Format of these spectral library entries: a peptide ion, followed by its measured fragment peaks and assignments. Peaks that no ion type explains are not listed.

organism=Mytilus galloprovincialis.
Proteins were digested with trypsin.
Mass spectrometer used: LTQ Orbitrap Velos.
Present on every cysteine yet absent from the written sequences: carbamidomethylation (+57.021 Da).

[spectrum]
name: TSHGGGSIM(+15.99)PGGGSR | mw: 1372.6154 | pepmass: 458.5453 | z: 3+
mz;height;ion
110.07;0.01;imm H
155.08;0.03;int. PG
158.09;0.03;y1-17
175.12;0.07;y1
195.09;0.04;int. HG
212.10;0.03;int. PGG
225.10;0.03;int. SH
245.12;0.01;y2-17
259.10;0.02;int. GGGS
265.64;0.23;y6^2+
269.12;0.03;int. PGGG
302.14;0.02;y3-17
307.16;0.04;y7-64^2+
308.14;0.03;b3-18
309.13;0.02;int. HGGG
330.15;0.02;y7-18^2+
339.15;0.05;y7^2+
349.17;0.03;b8^2+
359.17;0.02;y4-17
376.19;0.07;y4
383.17;0.02;b4
413.68;0.02;b9-18^2+
416.18;0.02;y5-17
422.68;0.01;b9^2+
433.21;0.15;y5
437.21;0.06;precursor-64^3+
440.19;0.01;b5
497.21;0.04;b6
512.26;0.02;y6-18
513.24;0.04;y6-17
530.27;1.00;y6
556.25;0.02;a7
566.23;0.11;b7-18
584.24;0.17;b7
613.30;0.02;y7-64
669.33;0.04;a8
677.30;0.02;y7
679.31;0.21;b8-18
697.33;0.26;b8
780.36;0.01;b9-64
844.36;0.06;b9
Certainty: 0.99

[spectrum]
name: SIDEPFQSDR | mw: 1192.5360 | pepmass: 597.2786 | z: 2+
mz;height;ion
120.08;0.02;imm F
158.09;0.04;y1-17
173.13;1.00;a2
175.12;0.20;y1
183.11;0.01;b2-18
185.06;0.03;int. SD-18
198.09;0.01;int. QS-18
201.12;0.21;b2
203.07;0.01;int. SD
216.10;0.01;int. QS
217.08;0.06;int. DE-28
217.13;0.11;int. PF-28
227.07;0.01;int. DE-18
229.12;0.03;int. ID
245.08;0.10;int. DE
245.13;0.06;int. PF
273.12;0.02;y2-17
276.14;0.03;int. FQ
290.15;0.02;y2
298.14;0.02;b3-18
316.15;0.14;b3
342.13;0.01;int. DEP
360.15;0.02;y3-17
373.19;0.05;int. PFQ
375.18;0.06;y6^2+
377.18;0.07;y3
487.23;0.01;y4-18
488.21;0.03;y4-17
505.24;0.07;y4
652.31;0.09;y5
731.35;0.02;y6-18
732.34;0.04;y6-17
749.36;0.54;y6
860.39;0.04;y7-18
878.40;0.13;y7
975.42;0.02;y8-18
993.43;0.31;y8
Certainty: 0.99

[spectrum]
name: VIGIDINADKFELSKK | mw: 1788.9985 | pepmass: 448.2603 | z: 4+
mz;height;ion
120.08;0.09;imm F
129.10;0.31;y1-18
130.09;0.04;y1-17
143.12;0.68;int. IG-28
147.11;0.10;y1
158.09;0.05;int. NA-28
171.11;0.25;int. IG
183.11;0.06;int. LS-18
185.16;1.00;a2
186.09;0.04;int. NA
198.12;0.04;int. SK-18
201.12;0.40;int. LS
213.16;0.27;b2
216.13;0.09;int. SK
229.12;0.08;int. ID
244.13;0.03;int. DK
249.12;0.05;int. FE-28
270.18;0.07;b3
275.21;0.05;y2
277.12;0.03;int. FE
286.14;0.17;int. GID
301.12;0.02;int. NAD
343.16;0.04;int. DIN
355.27;0.03;a4
362.24;0.06;y3
383.27;0.02;b4
399.23;0.07;int. IGID
440.27;0.04;y7^2+
475.33;0.08;y4
497.78;0.11;y8^2+
498.29;0.21;b5
524.29;0.03;y9-18^2+
533.30;0.24;y9^2+
581.81;0.13;y10-17^2+
590.32;0.51;y10^2+
604.36;0.06;y5
638.36;0.04;y11-17^2+
646.87;0.18;y11^2+
695.37;0.06;y12-18^2+
695.87;0.21;y12-17^2+
704.38;1.00;y12^2+
751.44;0.11;y6
760.92;0.06;y13^2+
780.92;0.03;y14-17^2+
789.43;0.25;y14^2+
879.53;0.04;y7
994.56;0.05;y8
1065.59;0.04;y9
1179.62;0.04;y10
Certainty: 0.99

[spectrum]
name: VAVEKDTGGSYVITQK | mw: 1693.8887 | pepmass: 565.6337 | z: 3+
mz;height;ion
129.10;0.78;y1-18
130.09;0.19;y1-17
136.07;1.00;imm Y
143.12;0.75;a2
145.06;0.07;int. GS
147.11;0.37;y1
159.07;0.12;int. TG
171.11;0.77;b2
185.16;0.16;int. VI-28
189.09;0.14;int. DT-28
197.13;0.18;int. IT-18
198.09;0.09;int. TGG-18
199.07;0.13;int. DT-18
201.12;0.25;int. VE-28
212.10;0.14;int. TQ-18
213.16;0.09;int. VI
215.14;0.11;int. IT
216.10;0.12;int. TGG
217.08;0.12;int. DT
223.11;0.33;int. SY-28
229.12;0.16;int. VE
230.11;0.27;int. TQ
235.14;0.19;int. YV-28
244.13;0.09;int. KD
251.10;0.09;int. SY
257.16;0.34;y2-18
258.14;0.55;y2-17
263.14;0.07;int. YV
270.18;0.06;b3
275.17;0.20;y2
355.16;0.08;int. EKD-18
373.17;0.10;int. EKD
376.22;0.78;y3
471.29;0.07;y4-18
472.24;0.09;int. VEKD
489.30;0.48;y4
588.37;0.37;y5
648.84;0.17;y12^2+
704.35;0.08;y13-18^2+
713.36;0.07;y13^2+
751.43;0.13;y6
762.90;0.07;y14^2+
763.39;0.07;y14^2+ iso1
798.41;0.09;y15^2+
944.47;0.09;b10
952.50;0.15;y9
1053.55;0.14;y10
1107.53;0.09;b11
1168.57;0.19;y11
Certainty: 0.99